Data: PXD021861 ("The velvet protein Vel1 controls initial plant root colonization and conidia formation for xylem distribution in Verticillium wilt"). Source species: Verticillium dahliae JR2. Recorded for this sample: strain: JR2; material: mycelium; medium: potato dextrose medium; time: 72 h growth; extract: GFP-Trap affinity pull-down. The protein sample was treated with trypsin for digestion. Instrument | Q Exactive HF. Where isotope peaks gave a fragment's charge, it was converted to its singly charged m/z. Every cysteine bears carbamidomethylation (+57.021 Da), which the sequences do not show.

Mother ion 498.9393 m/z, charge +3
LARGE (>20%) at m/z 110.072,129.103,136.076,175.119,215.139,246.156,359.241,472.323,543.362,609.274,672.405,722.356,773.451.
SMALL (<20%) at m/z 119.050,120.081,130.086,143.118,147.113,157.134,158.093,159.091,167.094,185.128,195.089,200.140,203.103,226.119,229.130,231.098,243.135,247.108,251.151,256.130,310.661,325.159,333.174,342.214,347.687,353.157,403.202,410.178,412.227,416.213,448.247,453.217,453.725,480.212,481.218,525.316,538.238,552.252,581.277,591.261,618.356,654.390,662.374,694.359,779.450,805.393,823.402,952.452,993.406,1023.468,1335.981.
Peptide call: ASGHGAAGLTEALLAR
Certainty: 99%
PTMs: none; Calculated mass: 1493.7950 Da; Mass error: +0.7 ppm; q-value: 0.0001; Taxon: Verticillium dahliae; Precursor neutral mass: 1493.796 Da; Order not shown by the fragments: A1-H4
Peaks accounted for: {"y5+": 543.362, "y4+": 472.323, "y6+": 672.405, "b8+": 609.274, "y3+": 359.241, "y1+": 175.119, "imm(H)": 110.072, "b9+": 722.356, "y7+": 773.451, "y2+": 246.156, "internal LT": 215.139, "b10-H2O+": 805.393, "b6+": 481.218, "internal TE": 231.098, "internal TE-CO": 203.103, "b5+": 410.178, "b7+": 552.252, "internal AL": 185.128, "y6-H2O+": 654.390, "a9+": 694.359, "internal GH": 195.089, "internal AL-CO": 157.134, "b10-H2O++": 403.202, "y2-NH3+": 229.130, "y1-NH3+": 158.093, "b10+": 823.402, "b8-H2O+": 591.261, "y3-NH3+": 342.214, "a4+": 325.159, "internal GH-CO": 167.094, "b4+": 353.157, "a8+": 581.277, "b11+": 952.452}